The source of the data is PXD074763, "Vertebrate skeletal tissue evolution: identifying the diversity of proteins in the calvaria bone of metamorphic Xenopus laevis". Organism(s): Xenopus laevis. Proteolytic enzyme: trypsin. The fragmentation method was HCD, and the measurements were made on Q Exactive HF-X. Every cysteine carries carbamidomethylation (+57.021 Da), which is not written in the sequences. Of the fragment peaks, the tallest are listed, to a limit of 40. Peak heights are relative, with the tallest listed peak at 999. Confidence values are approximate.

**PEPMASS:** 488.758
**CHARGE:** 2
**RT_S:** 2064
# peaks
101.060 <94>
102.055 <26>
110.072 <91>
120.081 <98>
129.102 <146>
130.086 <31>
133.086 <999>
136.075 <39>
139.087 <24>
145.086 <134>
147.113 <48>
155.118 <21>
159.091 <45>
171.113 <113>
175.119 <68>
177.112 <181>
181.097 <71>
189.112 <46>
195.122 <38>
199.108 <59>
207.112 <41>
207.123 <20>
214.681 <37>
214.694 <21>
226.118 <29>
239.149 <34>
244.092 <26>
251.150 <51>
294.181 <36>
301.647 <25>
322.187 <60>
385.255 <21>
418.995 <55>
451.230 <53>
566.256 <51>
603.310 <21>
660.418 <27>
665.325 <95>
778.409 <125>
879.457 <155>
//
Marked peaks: 175.119 -> y1 +R, 322.187 -> y2 +F, 451.230 -> y3 +E, 566.256 -> y4 +D, 665.325 -> y5 +V, 778.409 -> y6 +L, 879.457 -> y7 +T, 199.108 -> b2 +PT, 181.097 -> b2-H2O, 294.181 -> b3-H2O, 171.113 -> a2, 102.055 -> immonium E, 120.081 -> immonium F
Best hit: PTLVDEFR (prob. 99%)
Explained intensity: 30% | Cleavages seen: 7 of 7 | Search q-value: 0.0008 | Precursor neutral mass: 975.501 Da | Residues whose order the peaks leave open: none